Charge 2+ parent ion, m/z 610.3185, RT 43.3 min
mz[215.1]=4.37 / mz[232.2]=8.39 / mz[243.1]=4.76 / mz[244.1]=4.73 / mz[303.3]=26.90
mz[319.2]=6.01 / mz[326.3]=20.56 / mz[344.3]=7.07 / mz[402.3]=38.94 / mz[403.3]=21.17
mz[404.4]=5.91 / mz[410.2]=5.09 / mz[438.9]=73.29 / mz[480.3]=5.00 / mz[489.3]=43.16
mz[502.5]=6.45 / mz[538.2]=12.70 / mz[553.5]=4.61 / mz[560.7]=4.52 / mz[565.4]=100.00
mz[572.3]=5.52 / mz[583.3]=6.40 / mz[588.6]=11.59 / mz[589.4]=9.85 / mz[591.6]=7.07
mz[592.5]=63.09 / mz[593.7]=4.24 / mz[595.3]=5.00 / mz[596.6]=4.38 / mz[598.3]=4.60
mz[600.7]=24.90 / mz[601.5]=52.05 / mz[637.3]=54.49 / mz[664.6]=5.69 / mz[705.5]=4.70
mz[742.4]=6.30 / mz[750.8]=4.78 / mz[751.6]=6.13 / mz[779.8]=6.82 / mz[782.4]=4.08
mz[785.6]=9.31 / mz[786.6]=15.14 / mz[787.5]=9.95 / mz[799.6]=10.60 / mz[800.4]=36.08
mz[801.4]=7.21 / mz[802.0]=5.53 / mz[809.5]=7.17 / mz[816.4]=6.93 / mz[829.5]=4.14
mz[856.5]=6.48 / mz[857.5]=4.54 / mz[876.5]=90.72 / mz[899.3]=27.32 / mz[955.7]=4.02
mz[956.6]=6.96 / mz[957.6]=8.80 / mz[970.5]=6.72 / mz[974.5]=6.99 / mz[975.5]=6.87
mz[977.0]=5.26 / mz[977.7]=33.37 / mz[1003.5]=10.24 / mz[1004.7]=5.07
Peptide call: EITPDVYVAGR (very strong, 99%)
Modifications: none | Calculated monoisotopic mass: 1218.6245 Da | Organism: Magallana gigas | Order not fixed by the main ion series: E1-I2, P4-V6, G10-R11
Fragment ions: 232.2: y2; 303.3: y3; 402.3: y4; 565.4: y5; 876.5: y8; 438.9: y8^2; 977.7: y9; 489.3: y9^2; 243.1: b2; 344.3: b3; 326.3: b3-H2O; 800.4: b7-H2O; 970.5: b9-H2O; 601.5: precursor-H2O^2; 801.4: b7-H2O M+1

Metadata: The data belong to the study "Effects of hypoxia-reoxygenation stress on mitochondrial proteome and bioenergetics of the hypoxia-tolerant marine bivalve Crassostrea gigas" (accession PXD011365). The sample was obtained from Magallana gigas. Sample details: material: gill mitochondria. Digested with trypsin. Method used for fragmentation: CID. Fragment m/z values are accurate only to about 0.5.